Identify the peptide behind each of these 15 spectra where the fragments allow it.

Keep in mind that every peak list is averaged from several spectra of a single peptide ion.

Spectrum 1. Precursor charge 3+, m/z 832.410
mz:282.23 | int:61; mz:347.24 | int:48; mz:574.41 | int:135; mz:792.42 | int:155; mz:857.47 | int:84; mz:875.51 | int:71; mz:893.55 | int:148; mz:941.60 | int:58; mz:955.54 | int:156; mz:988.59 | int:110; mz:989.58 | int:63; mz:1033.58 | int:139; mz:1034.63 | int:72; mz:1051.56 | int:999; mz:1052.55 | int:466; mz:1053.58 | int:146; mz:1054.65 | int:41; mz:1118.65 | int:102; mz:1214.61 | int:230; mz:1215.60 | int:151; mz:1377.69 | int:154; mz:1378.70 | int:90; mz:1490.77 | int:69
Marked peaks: y7 (857.47), y9 (1051.56), y10 (1214.61), y11 (1377.69), y12 (1490.77), b5 (574.41), b10 (1118.65), y9-H2O (1033.58), b8-NH3 (875.51), b9-NH3 (988.59), b9-NH3+i (989.58), y9-H2O+i (1034.63), y9+i (1052.55), y10+i (1215.60), y11+i (1378.70)
Top hit: M(ox)VVEVFGNILYYPPDDTHELK
Estimated confidence: high, 90%
Other contenders: none in contention
Monoisotopic mass: 2494.2090 Da

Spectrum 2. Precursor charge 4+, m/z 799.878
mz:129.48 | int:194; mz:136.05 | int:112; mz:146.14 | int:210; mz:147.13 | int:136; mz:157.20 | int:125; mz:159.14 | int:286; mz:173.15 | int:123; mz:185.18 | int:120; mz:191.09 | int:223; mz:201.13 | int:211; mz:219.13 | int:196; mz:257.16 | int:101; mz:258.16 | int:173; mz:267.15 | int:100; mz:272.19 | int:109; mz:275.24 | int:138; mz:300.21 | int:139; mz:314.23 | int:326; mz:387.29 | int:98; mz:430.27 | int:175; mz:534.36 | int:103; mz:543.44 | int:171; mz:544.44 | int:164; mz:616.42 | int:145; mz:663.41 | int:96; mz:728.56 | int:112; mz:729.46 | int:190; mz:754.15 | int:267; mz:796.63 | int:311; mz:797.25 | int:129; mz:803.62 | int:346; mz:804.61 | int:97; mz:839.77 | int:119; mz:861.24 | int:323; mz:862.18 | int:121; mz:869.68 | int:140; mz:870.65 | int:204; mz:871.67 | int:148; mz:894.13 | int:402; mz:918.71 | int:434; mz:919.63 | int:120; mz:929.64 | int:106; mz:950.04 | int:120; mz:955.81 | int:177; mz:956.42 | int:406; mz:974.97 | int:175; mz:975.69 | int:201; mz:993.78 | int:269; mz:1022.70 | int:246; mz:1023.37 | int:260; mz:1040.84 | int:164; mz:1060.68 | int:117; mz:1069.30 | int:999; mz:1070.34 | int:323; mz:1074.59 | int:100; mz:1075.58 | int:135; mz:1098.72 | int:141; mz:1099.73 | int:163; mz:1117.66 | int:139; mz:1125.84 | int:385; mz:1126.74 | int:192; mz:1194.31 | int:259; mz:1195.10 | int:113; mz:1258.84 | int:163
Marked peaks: y2 (275.24), y4 (534.36), y5 (663.41), y9 (1075.58), y10²⁺ (616.42), y12²⁺ (754.15), y13²⁺ (803.62), y14²⁺ (861.24), y15²⁺ (918.71), y17²⁺ (1040.84), y18²⁺ (1069.30), y19²⁺ (1125.84), y20²⁺ (1194.31), y22³⁺ (894.13), y24³⁺ (993.78), y25³⁺ (1022.70), b2 (219.13), b9 (1117.66), y2-H2O (257.16), y2-NH3 (258.16), b2-H2O (201.13), b3-H2O (314.23), a2 (191.09), b13²⁺ or y20³⁺ (796.63), y21²⁺ or b21-H2O²⁺ (1258.84), imm. Y (136.05), imm. W (159.14)
Top hit: MSLWYEHLGMLDDVFQRPESVEC(cam)VQK
Estimated confidence: very high, 99%
Other contenders: none in contention
Monoisotopic mass: 3195.4828 Da

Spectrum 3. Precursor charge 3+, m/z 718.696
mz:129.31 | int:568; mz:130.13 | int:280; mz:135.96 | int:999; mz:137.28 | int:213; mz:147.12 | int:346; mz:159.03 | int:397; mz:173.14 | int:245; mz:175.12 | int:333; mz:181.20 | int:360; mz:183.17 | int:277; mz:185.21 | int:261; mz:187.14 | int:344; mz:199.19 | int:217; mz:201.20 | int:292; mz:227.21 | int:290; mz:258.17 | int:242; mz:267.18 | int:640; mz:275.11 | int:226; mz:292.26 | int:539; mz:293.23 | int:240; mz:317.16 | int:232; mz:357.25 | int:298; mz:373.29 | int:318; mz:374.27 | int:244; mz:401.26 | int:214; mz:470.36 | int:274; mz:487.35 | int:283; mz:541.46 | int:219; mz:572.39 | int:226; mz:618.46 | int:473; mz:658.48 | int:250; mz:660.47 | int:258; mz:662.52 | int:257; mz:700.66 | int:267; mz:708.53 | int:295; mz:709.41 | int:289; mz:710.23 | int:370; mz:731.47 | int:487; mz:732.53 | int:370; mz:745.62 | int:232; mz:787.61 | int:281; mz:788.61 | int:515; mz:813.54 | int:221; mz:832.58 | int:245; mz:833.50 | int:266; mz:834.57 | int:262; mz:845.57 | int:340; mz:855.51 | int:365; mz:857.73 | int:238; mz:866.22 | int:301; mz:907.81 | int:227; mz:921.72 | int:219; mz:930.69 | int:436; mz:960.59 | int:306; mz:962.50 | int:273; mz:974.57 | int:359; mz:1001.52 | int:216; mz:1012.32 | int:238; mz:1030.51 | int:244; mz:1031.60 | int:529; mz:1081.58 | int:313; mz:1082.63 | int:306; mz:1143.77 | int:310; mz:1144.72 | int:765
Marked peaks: y1 (147.12), y4 (487.35), y5 (618.46), y7 (788.61), y9 (974.57), y15²⁺ (866.22), y16²⁺ (930.69), y17²⁺ (1012.32), b5 (708.53), b6 (855.51), b8 (1081.58), b8²⁺ (541.46), y3-NH3 (357.25), y4-NH3 (470.36), y16-H2O²⁺ (921.72), a2 (267.18), imm. Y (135.96)
Top hit: MYEQRFPEVDAAVMIQVK
Estimated confidence: very high, 99%
Other contenders: none in contention
Monoisotopic mass: 2153.0649 Da

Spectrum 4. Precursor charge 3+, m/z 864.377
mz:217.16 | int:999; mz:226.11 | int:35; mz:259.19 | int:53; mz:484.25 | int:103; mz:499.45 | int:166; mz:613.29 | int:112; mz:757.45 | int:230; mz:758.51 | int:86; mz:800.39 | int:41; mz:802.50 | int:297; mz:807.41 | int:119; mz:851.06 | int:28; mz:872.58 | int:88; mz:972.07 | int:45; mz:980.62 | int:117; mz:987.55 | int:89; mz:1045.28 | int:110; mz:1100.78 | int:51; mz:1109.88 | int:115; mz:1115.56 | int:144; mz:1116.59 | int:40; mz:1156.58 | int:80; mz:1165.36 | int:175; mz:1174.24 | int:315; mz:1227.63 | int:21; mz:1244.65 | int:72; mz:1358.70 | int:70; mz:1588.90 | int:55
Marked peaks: y4 (499.45), y5 (613.29), y7 (757.45), y8 (872.58), y9 (987.55), y10 (1115.56), y11 (1244.65), y12 (1358.70), y14 (1588.90), y17²⁺ (980.62), y18²⁺ (1045.28), y19²⁺ (1109.88), y20²⁺ (1174.24), y11-NH3 (1227.63), a2 (217.16), y20-H2O²⁺ or y20-NH3²⁺ (1165.36), y7+i (758.51), y10+i (1116.59)
Top hit: MIEEENEQTENEQDDSGNPVRK
Estimated confidence: very high, 99%
Other contenders: none in contention
Monoisotopic mass: 2590.1089 Da

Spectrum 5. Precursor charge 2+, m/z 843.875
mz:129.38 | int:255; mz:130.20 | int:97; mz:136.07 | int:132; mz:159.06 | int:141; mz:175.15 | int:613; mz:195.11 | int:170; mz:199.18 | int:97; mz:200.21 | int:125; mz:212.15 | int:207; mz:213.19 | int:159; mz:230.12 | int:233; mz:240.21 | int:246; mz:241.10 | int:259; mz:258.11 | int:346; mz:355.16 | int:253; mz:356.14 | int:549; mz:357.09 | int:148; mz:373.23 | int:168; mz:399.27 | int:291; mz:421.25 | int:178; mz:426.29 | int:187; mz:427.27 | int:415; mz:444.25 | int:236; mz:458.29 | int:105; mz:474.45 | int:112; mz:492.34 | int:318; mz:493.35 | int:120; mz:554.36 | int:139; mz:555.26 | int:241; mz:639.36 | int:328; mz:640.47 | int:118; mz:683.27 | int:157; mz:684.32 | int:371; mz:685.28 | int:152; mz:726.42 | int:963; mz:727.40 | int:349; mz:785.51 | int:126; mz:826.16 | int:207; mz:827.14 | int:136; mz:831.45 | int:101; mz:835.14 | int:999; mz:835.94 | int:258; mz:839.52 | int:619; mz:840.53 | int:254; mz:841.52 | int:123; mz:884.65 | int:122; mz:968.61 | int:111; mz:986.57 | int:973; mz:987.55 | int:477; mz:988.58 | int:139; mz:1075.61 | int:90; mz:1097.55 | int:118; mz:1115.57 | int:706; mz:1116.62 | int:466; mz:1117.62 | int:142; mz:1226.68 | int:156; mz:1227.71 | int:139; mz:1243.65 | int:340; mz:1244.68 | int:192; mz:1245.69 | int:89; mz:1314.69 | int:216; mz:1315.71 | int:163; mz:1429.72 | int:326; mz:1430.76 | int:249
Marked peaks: y1 (175.15), y3 (421.25), y4 (492.34), y5 (639.36), y6 (726.42), y7 (839.52), y8 (986.57), y9 (1115.57), y10 (1243.65), y11 (1314.69), y12 (1429.72), b2 (258.11), b3 (373.23), b4 (444.25), y9-H2O (1097.55), b2-H2O (240.21), b2-NH3 (241.10), b3-H2O (355.16), b3-NH3 (356.14), b4-H2O (426.29), b4-NH3 (427.27), b5-H2O (554.36), b5-NH3 (555.26), b6-H2O (683.27), b6-NH3 (684.32), b7-NH3 (831.45), a2 (230.12), precursor-H2O²⁺ (835.14), b3-NH3+i (357.09), y4+i (493.35), y5+i (640.47), b6-NH3+i (685.28), y6+i (727.40), y7+i (840.53), y8+i (987.55), y9+i (1116.62), y10+i (1244.68), y11+i (1315.71), y12+i (1430.76)
Top hit: QEDAQEFLSFAMDR
Estimated confidence: very high, 99%
Other contenders: none in contention
Monoisotopic mass: 1685.7355 Da

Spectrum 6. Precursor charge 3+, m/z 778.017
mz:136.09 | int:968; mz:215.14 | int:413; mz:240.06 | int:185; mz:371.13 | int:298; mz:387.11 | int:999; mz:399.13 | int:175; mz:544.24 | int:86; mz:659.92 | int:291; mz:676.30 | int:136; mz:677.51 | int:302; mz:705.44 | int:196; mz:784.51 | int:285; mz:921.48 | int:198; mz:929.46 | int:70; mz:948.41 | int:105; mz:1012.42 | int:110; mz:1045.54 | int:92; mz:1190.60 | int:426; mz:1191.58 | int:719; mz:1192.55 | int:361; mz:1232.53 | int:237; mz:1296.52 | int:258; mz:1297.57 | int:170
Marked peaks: y3 (387.11), y10 (1296.52), y11²⁺ (705.44), y17²⁺ (1045.54), b3 (371.13), y7-H2O (929.46), a2 (215.14), y13²⁺ or y6 (784.51), imm. Y (136.09), y10+i (1297.57)
Top hit: LEQAYC(cam)GTIGYEYM(ox)HIPDR
Estimated confidence: high, 90%
Other contenders: none in contention
Monoisotopic mass: 2331.0300 Da

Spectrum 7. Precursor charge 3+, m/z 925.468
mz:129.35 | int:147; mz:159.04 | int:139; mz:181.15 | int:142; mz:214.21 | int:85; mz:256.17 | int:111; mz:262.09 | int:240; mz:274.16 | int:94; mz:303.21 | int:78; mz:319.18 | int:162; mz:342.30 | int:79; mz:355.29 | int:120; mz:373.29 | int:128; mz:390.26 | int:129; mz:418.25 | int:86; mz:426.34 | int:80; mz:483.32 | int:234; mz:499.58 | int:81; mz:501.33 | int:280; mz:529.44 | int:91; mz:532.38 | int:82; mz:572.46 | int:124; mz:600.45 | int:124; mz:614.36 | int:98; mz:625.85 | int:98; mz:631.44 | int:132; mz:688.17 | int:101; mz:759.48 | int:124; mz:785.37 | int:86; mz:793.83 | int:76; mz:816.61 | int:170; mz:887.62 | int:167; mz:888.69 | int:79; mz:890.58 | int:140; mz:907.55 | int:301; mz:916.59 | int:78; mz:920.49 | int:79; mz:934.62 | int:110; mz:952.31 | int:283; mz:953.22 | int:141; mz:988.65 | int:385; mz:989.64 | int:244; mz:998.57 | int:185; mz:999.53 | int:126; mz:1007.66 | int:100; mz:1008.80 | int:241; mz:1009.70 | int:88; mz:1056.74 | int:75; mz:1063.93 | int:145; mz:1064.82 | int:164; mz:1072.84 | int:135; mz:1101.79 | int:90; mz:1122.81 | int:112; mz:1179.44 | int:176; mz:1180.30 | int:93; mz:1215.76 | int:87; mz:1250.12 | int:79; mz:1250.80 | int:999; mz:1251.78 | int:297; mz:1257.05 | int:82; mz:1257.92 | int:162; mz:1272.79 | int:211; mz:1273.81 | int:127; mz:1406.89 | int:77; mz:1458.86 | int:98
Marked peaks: y2 (303.21), y4 (529.44), y7 (816.61), y8 (887.62), y9 (988.65), y10 (1101.79), y11 (1215.76), y12 (1272.79), y13 (1458.86), y14²⁺ (793.83), y18²⁺ (952.31), y20²⁺ (1072.84), y22²⁺ (1179.44), b2 (262.09), b3 (319.18), b4 (418.25), b5 (532.38), b6 (631.44), b6-NH3 (614.36), a4 (390.26), y6 or b7 (759.48), y19²⁺ or b20²⁺ (1008.80), imm. W (159.04), y8+i (888.69), y9+i (989.64), y12+i (1273.81)
Top hit: NM(ox)GVNVQIGGSDQWGNITAGTELIRK
Estimated confidence: very high, 99%
Other contenders: none in contention
Monoisotopic mass: 2773.3817 Da

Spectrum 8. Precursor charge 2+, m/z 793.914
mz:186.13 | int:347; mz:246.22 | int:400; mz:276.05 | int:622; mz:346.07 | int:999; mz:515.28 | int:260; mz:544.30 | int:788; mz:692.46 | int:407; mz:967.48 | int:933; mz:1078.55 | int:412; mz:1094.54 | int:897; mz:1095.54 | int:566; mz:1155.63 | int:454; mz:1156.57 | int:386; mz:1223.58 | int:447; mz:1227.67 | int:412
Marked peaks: y2 (246.22), y5 (544.30), y10 (1094.54), y11 (1223.58), b11 (1227.67), b3-H2O (346.07), y10+i (1095.54)
Top hit: LSYEQFGAFLANVK
Estimated confidence: high, 90%
Other contenders: none in contention
Monoisotopic mass: 1585.8140 Da

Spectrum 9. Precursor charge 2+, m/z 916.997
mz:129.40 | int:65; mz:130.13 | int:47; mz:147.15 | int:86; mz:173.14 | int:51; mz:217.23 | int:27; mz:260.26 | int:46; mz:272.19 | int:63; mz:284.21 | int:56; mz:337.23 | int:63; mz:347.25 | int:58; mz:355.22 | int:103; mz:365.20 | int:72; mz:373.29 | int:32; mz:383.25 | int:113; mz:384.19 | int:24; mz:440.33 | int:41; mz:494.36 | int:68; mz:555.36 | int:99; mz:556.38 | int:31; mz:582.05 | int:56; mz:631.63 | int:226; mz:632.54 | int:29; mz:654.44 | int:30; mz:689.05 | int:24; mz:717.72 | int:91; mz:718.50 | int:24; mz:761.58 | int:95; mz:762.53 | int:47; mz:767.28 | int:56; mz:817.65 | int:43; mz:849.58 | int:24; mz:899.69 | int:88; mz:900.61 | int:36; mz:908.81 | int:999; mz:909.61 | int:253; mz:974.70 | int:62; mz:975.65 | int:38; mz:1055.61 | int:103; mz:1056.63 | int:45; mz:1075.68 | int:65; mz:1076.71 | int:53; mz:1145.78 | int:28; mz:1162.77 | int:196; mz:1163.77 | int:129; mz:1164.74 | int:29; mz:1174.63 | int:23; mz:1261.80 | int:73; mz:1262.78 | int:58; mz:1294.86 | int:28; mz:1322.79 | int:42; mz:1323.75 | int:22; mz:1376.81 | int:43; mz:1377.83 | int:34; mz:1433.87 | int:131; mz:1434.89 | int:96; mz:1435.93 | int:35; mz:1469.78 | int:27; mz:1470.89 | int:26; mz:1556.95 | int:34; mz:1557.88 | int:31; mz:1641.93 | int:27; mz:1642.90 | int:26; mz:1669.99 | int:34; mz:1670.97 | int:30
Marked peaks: y1 (147.15), y2 (260.26), y3 (347.25), y4 (494.36), y7 (761.58), y9 (974.70), y10 (1075.68), y11 (1162.77), y11²⁺ (582.05), y12 (1261.80), y12²⁺ (631.63), y13 (1376.81), y13²⁺ (689.05), y14 (1433.87), y14²⁺ (717.72), y16²⁺ (817.65), y1-NH3 (130.13), y8-H2O (899.69), y11-NH3 (1145.78), b3-NH3 (284.21), b4-NH3 (383.25), b5-NH3 (440.33), b6-NH3 (555.36), b7-NH3 (654.44), b11-NH3 (1055.61), b14-NH3 (1322.79), b15-NH3 (1469.78), b16-NH3 (1556.95), b17-NH3 (1669.99), b4-NH3+i (384.19), b6-NH3+i (556.38), y7+i (762.53), y9+i (975.65), b11-NH3+i (1056.63), y10+i (1076.71), y11+i (1163.77), y12+i (1262.78), b14-NH3+i (1323.75), y13+i (1377.83), y14+i (1434.89), b15-NH3+i (1470.89), b16-NH3+i (1557.88), b17-NH3+i (1670.97)
Top hit: QATVGDVSTGRPGIFSLK
Estimated confidence: very high, 99%
Other contenders: none in contention
Monoisotopic mass: 1831.9792 Da

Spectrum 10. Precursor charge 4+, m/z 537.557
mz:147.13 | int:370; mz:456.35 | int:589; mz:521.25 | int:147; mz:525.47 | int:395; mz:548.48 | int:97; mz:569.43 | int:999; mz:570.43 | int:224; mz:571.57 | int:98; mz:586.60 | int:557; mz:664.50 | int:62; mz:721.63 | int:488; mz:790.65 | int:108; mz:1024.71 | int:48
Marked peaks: y1 (147.13), y13²⁺ (721.63), y18³⁺ (664.50), b4 (456.35), b5 (569.43), b10²⁺ (525.47), y14-H2O³⁺ (521.25), b15-H2O³⁺ (548.48), b5+i (570.43)
Top hit: RADLIHSAANLLDRNNLIK
Estimated confidence: high, 90%
Other contenders: none in contention
Monoisotopic mass: 2146.1971 Da

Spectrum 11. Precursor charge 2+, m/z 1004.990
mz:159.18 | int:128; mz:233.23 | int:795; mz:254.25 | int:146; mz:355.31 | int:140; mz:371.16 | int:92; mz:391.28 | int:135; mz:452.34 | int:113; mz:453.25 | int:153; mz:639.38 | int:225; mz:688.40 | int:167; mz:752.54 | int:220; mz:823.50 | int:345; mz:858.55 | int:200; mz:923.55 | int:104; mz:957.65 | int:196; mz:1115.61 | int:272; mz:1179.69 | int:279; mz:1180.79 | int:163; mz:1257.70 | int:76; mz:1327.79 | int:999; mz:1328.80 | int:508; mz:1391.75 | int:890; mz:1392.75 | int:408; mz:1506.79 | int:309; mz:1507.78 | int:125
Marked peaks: y3 (453.25), y5 (639.38), y6 (752.54), y7 (823.50), y11 (1179.69), y13 (1391.75), y14 (1506.79), b12 (1257.70), a2 (233.23), y11+i (1180.79), y13+i (1392.75), y14+i (1507.78)
Top hit: LFEIDPDGTVVALADM(ox)MR
Estimated confidence: low, 45%
Other contenders: LFEIDPDGTVVALADMM(ox)R (low, 45%)
Positional isomers that this scan does not fully resolve.

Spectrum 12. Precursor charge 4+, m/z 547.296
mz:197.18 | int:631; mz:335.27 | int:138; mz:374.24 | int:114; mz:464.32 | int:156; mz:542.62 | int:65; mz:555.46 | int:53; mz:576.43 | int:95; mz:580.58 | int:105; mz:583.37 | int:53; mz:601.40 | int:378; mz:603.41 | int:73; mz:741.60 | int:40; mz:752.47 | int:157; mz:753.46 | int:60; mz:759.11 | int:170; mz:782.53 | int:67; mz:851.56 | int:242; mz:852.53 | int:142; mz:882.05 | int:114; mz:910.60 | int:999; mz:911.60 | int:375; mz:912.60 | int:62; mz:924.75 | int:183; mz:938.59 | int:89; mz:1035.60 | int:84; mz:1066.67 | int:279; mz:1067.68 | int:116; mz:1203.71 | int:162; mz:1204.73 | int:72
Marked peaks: y3 (335.27), y4 (464.32), y5 (601.40), y8 (910.60), y10 (1066.67), y11 (1203.71), y14²⁺ (759.11), y15³⁺ (555.46), y17²⁺ (924.75), y5-H2O (583.37), b7-NH3 (782.53), b11-H2O²⁺ (580.58), y8+i (911.60), y10+i (1067.68), y11+i (1204.73)
Top hit: QLPSPFEALHGVPLVHESTK
Estimated confidence: high, 90%
Other contenders: none in contention
Monoisotopic mass: 2185.1532 Da

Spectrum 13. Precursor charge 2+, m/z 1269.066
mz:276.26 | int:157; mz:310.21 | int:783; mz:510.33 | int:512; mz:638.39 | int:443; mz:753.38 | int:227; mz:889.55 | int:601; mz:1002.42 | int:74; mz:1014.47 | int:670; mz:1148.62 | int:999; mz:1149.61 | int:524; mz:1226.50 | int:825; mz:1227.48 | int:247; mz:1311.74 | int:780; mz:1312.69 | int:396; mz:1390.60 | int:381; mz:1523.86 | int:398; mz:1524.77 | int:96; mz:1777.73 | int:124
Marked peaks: y2 (276.26), y4 (510.33), y5 (638.39), y6 (753.38), y8 (1014.47), y10 (1226.50), b3 (310.21), b9 (889.55), b12 (1148.62), b13 (1311.74), b15 (1523.86), b12+i (1149.61), y10+i (1227.48), b13+i (1312.69), b15+i (1524.77)
Top hit: PLVISHNGASGDYPDC(cam)TDQAYEK
Estimated confidence: high, 90%
Other contenders: none in contention
Monoisotopic mass: 2536.1176 Da

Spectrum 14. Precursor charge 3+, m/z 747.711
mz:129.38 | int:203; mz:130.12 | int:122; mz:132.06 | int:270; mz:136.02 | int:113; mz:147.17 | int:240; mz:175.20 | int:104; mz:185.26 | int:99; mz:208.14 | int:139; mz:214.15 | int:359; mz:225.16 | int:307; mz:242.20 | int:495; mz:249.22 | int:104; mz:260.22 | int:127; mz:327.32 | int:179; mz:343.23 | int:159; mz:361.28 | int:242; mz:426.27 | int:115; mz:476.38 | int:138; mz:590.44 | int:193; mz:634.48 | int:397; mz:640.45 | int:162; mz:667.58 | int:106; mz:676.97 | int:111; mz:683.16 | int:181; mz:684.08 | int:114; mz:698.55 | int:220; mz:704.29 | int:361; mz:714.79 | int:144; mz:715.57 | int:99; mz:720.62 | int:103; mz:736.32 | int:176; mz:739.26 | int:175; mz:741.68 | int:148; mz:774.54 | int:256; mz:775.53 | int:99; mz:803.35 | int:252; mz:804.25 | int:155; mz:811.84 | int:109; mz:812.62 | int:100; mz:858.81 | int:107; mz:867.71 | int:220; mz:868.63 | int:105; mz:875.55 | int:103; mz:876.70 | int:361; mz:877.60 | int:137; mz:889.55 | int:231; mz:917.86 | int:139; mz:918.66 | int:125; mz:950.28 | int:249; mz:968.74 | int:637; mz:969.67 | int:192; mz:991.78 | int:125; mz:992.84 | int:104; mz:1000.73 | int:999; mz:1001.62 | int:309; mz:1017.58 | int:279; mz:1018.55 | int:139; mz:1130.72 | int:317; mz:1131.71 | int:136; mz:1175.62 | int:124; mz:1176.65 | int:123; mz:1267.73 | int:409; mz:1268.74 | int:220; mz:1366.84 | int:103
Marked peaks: y1 (147.17), y2 (260.22), y3 (361.28), y4 (476.38), y5 (590.44), y7 (774.54), y8 (889.55), y9 (1017.58), y10 (1130.72), y11 (1267.73), y11²⁺ (634.48), y12 (1366.84), y14²⁺ (811.84), y15²⁺ (876.70), y16²⁺ (950.28), y17²⁺ (1000.73), b2 (242.20), b3 (343.23), b11²⁺ (676.97), y1-NH3 (130.12), b2-NH3 (225.16), a2 (214.15), b17²⁺ or y17-H2O²⁺ (991.78), y7+i (775.53), y9+i (1018.55), y10+i (1131.71), y11+i (1268.74)
Top hit: LQTM(ox)EQQVHLQDALNDTLK
Estimated confidence: very high, 99%
Other contenders: none in contention
Monoisotopic mass: 2240.1107 Da

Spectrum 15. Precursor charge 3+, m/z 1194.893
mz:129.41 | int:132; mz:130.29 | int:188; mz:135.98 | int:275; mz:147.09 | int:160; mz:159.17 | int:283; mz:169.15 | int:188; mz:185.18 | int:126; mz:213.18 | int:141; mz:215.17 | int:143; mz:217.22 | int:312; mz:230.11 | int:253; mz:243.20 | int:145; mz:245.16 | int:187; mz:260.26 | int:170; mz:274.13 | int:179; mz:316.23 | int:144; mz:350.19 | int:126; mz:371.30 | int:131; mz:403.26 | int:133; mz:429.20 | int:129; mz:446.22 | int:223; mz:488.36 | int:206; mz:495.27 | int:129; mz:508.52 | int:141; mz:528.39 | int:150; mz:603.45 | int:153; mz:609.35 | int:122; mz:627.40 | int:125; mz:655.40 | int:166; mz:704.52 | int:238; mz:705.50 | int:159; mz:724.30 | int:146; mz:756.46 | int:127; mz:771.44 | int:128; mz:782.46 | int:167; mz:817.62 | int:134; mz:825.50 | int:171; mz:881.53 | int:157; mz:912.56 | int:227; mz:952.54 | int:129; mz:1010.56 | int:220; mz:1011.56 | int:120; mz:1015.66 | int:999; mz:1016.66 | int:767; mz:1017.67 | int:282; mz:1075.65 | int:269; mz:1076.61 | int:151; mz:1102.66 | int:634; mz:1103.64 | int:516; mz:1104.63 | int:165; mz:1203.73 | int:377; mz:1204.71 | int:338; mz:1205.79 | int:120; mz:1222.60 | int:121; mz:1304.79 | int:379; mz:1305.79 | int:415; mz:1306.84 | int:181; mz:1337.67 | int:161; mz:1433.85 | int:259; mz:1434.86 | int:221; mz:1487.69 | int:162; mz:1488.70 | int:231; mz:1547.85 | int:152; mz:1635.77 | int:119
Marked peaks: y1 (147.09), y2 (260.26), y4 (488.36), y5 (603.45), y6 (704.52), y7 (817.62), y9 (1015.66), y9²⁺ (508.52), y10 (1102.66), y11 (1203.73), y12 (1304.79), y13 (1433.85), b2 (230.11), b4 (446.22), b5 (609.35), b6 (724.30), b8 (952.54), b13 (1487.69), b18²⁺ (1075.65), y2-NH3 (243.20), y3-H2O (371.30), b2-NH3 (213.18), b4-NH3 (429.20), imm. W (159.17), y9+i (1016.66), y10+i (1103.64), y11+i (1204.71), y13+i (1434.86)
Top hit: NDTDYDVEIDHGIFSWELETTSPTLTDVELK
Estimated confidence: very high, 99%
Other contenders: none in contention
Monoisotopic mass: 3581.6573 Da

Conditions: Biological source: Zea mays. The experiment used HCD for fragmentation. Fragments were measured at unit resolution, so match them within 0.5 m/z.